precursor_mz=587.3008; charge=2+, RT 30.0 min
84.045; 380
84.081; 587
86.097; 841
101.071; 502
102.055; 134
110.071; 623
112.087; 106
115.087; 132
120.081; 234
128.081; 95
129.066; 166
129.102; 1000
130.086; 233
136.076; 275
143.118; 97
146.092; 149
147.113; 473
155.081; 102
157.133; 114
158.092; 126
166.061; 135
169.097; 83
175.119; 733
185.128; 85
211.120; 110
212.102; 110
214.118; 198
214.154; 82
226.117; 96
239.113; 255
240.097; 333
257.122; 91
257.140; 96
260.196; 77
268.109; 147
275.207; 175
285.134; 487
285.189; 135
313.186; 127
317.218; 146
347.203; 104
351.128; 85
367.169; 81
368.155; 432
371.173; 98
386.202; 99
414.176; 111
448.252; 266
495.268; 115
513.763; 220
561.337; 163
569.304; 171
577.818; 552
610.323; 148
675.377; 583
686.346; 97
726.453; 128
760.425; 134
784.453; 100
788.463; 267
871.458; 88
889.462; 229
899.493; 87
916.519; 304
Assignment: FHETLNDGLK [confident]
Mods: none
Bond coverage: 6 of 9
Matched peaks:
84.045: immonium E-H2O
84.081: immonium K-NH3
86.097: immonium L/I
102.055: immonium E
110.071: immonium H
120.081: immonium F
129.102: y1-H2O
130.086: y1-NH3
147.113: y1
257.140: a2
260.196: y2
285.134: b2
317.218: y3
368.155: HET internal
414.176: b3
513.763: y9^2+
760.425: y7
871.458: y8-H2O
889.462: y8

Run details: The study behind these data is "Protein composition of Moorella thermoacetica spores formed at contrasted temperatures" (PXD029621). In terms of species, the sample is from Moorella thermoacetica ATCC 39073. Sample conditions: strain: ATCC 39073; material: spores; treatment: sporulation at 55 °C; medium: meat liver agar; extract: total spore protein extract. The protein sample was treated with trypsin for digestion. Instrument = Exactive Plus; fragmentation = HCD.